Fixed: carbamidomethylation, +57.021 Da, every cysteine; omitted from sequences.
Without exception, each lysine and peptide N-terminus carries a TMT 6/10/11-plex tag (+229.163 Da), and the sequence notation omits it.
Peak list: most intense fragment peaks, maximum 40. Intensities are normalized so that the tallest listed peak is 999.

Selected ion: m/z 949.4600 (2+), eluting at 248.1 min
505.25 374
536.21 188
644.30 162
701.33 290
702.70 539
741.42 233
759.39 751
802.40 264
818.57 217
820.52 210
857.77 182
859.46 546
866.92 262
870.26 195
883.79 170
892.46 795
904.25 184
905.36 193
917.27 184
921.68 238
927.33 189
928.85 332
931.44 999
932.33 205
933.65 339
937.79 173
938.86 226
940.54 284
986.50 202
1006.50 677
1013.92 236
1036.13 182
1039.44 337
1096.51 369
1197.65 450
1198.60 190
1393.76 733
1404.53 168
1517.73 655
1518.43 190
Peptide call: ADVESQFPDWISQF
Conf.: 90%
Could also be: nothing close
PTMs: only the fixed ones | Elemental formula: C85[13C]4H125N18[15N]O27 | Mass error: -2.2 ppm | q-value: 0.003 | Residues the ladder does not order: A1-E4, S5-Q6, P8-W10, S12-F14
Labelled peaks: 644.30 b4, 859.46 b6, 892.46 y7, 940.54 parent-H2O 2+, 1006.50 b7, 1039.44 y8, 1404.53 b10, 1517.73 b11

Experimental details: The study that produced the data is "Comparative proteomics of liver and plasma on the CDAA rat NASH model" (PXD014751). Species: Rattus norvegicus. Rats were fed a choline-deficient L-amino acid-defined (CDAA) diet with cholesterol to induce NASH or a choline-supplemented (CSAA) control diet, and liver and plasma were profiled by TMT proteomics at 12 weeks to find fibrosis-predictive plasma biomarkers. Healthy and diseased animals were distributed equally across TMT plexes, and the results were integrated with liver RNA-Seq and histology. Recorded for this sample: strain: Han Wistar (RjHan:WI); time: 12 weeks on diet; diet: CDAA and CSAA animals mixed in one TMT plex. The digest was prepared with trypsin. Instrument: Orbitrap Fusion Lumos; fragmentation: CID. Fragment m/z values are accurate only to about 0.5.